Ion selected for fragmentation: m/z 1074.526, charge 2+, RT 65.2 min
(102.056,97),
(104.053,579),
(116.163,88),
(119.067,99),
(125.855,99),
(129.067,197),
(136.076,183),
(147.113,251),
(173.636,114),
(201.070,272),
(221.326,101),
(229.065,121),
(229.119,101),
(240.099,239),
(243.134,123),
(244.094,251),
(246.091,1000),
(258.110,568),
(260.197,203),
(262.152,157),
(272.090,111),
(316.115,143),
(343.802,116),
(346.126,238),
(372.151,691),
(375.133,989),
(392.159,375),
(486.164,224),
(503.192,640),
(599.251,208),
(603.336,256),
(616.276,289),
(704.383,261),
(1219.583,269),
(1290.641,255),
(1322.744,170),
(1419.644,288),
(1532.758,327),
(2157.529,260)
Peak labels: E immonium 102.056, M immonium 104.053, AG internal 129.067, y1 147.113, b2-NH3 229.065, EV internal 229.119, EQ-H2O internal 240.099, IE internal 243.134, NE internal 244.094, b2 246.091, EQ internal 258.110, y2 260.197, GEE internal 316.115, EES internal 346.126, NEQ internal 372.151, b3 375.133, b4-NH3 486.164, b4 503.192, b5-NH3 599.251, y5 603.336, b5 616.276, y6 704.383, y12 1290.641, y14 1532.758
Interpretation: MNEQIIEAGEESLTDEVIK (0.99)
Modified residues: none
Elemental formula: C90H150N22O36S
Calculated monoisotopic mass: 2147.0304 Da
Bond coverage: 9 of 18
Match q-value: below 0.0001
From protein: Uncharacterized protein (HMPREF9195_01359, A0AA87TGH2)
Residues: 180-198
Neutral mass: 2147.037 Da
Order not fixed by the main ion series: M1-N2, I6-E7, A8-L13, D15-V17

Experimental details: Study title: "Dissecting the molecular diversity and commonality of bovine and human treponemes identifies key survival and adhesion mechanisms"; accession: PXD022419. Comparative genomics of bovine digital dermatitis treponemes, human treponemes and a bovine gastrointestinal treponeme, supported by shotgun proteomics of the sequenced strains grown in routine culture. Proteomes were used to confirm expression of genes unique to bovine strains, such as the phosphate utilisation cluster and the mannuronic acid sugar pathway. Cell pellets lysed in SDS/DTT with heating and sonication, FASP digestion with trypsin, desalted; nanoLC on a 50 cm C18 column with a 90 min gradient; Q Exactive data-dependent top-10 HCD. Enzyme: trypsin. Acquired on Q Exactive.